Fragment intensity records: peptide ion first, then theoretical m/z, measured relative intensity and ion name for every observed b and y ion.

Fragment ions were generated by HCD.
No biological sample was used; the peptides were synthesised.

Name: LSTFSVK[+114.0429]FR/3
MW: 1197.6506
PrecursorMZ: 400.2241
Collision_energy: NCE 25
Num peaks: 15
175.119 17 y1
201.123 31 b2
282.666 12 y3++
302.171 2 b3
322.187 87 y2
332.200 15 y4++
375.716 13 y5++
449.251 47 y6++
499.775 12 y7++
536.271 5 b5
543.291 21 y8++
564.325 100 y3
663.394 27 y4
750.426 80 y5
897.494 23 y6

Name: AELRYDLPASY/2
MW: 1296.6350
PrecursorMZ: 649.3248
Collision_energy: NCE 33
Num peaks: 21
182.081 59 y1
201.087 5 b2
269.113 64 y2
340.150 2 y3
374.685 3 b6++
431.227 4 b7++
437.203 25 y4
470.272 6 b4
479.753 12 b8++
515.272 3 b9++
549.285 2 y9++
550.287 2 y5
558.788 1 b10++
633.336 2 b5
748.362 100 b6
861.446 99 b7
958.499 3 b8
984.479 2 y8
1029.536 39 b9
1097.563 2 y9
1116.568 10 b10

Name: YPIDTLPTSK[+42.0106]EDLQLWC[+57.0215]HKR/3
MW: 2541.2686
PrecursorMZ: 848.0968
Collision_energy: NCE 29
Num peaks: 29
175.119 15 y1
261.123 21 b2
303.214 6 y2
374.207 2 b3
440.273 8 y3
489.234 8 b4
570.808 7 y8++
590.282 5 b5
600.303 13 y4
628.322 2 y9++
701.840 2 b12++
703.366 10 b6
786.383 26 y5
821.412 8 y12++
822.412 2 b14++
871.936 6 y13++
899.467 17 y6
901.467 2 b8
920.462 100 y14++
977.004 10 y15++
1027.525 24 y7
1085.042 31 y17++
1140.609 8 y8
1141.583 28 y18++
1190.110 2 y19++
1255.636 5 y9
1384.679 7 y10
1402.674 3 b12
1839.917 2 y14

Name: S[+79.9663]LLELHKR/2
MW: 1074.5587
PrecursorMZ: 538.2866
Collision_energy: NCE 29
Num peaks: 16
175.119 24 y1
277.182 2 y4++
281.090 12 b2
303.214 14 y2
341.703 8 y5++
394.174 14 b3
398.245 58 y6++
440.273 34 y3
454.787 26 y7++
523.216 3 b4
553.357 43 y4
682.399 100 y5
773.359 3 b6
795.484 33 y6
901.454 3 b7
908.568 3 y7

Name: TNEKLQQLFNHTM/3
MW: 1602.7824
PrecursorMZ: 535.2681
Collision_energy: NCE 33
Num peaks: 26
150.058 37 y1
216.098 69 b2
251.106 33 y2
293.663 5 b5++
325.142 11 y5++
345.140 19 b3
357.693 18 b6++
381.684 7 y6++
388.165 62 y3
421.722 13 b7++
473.235 7 b4
502.208 52 y4
566.284 4 y9++
586.320 21 b5
630.332 19 y10++
649.276 100 y5
677.349 25 b11++
694.853 25 y11++
714.378 93 b6
751.875 21 y12++
762.360 51 y6
842.437 24 b7
890.419 16 y7
955.521 3 b8
1018.477 10 y8
1131.562 13 y9

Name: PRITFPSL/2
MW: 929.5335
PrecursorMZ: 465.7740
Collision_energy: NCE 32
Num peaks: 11
132.102 18 y1
219.134 7 y2
234.650 2 b4++
254.161 6 b2
308.184 3 b5++
316.187 19 y3
356.711 5 b6++
367.245 2 b3
468.293 15 b4
615.361 100 b5
799.446 16 b7

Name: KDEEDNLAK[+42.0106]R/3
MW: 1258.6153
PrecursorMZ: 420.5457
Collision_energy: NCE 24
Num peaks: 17
175.119 7 y1
208.634 6 y3++
244.129 3 b2
265.176 5 y4++
309.124 1 b5++
345.224 54 y2
366.146 2 b6++
373.172 8 b3
416.262 100 y3
422.688 1 b7++
502.214 8 b4
529.346 12 y4
617.241 17 b5
643.389 2 y5
731.284 36 b6
844.368 5 b7
915.405 1 b8